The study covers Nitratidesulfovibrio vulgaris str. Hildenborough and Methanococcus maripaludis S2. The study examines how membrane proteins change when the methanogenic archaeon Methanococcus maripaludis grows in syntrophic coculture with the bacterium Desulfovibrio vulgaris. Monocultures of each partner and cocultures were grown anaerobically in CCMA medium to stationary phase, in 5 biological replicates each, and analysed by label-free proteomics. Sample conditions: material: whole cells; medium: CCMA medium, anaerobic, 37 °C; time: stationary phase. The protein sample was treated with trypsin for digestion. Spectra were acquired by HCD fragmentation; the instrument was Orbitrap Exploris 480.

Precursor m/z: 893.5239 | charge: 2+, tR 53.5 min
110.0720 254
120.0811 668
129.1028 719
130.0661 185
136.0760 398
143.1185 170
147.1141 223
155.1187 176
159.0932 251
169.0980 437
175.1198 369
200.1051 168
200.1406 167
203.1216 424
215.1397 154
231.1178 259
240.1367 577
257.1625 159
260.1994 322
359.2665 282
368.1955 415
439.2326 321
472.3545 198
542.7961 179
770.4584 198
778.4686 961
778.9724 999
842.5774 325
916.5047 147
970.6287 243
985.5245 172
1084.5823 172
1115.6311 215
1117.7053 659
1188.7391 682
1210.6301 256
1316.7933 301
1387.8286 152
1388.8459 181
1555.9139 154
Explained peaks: y(1)+ +K = 147.1141, y(2)+ +L = 260.1994, y(3)+ +V = 359.2665, y(4)+ +I = 472.3545, y(8)+ = 842.5774, y(9)+ +Q = 970.6287, y(10)+ +F = 1117.7053, y(11)+ +A = 1188.7391, y(12)+ +Q = 1316.7933, y(13)+ +A = 1387.8286, y(15)+ +PA = 1555.9139, y(15)++ = 778.4686, b(2)+ +VM = 231.1178, y(1)-H2O+ = 129.1028, a(2)+ = 203.1216, PA internal = 169.0980, AQ internal = 200.1051, PAA internal = 240.1367, PAAQ internal = 368.1955, PAAQA internal = 439.2326, Imm-F = 120.0811, y(15)++ M+1 = 778.9724
Proposed sequence: VMPAAQAFQSALVIVLK
Match confidence: confident, 99%
Mods: none | Elemental formula: C83H140N20O21S | Cleavages seen: 11 of 16 | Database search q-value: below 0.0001 | Protein match: TPR domain protein (DVU_3112, Q726J5) | Location: 24-40 | Protein's organism: Nitratidesulfovibrio vulgaris | Measured neutral mass: 1785.033 Da | Order not fixed by the main ion series: V1-M2, P3-A4, S10-V13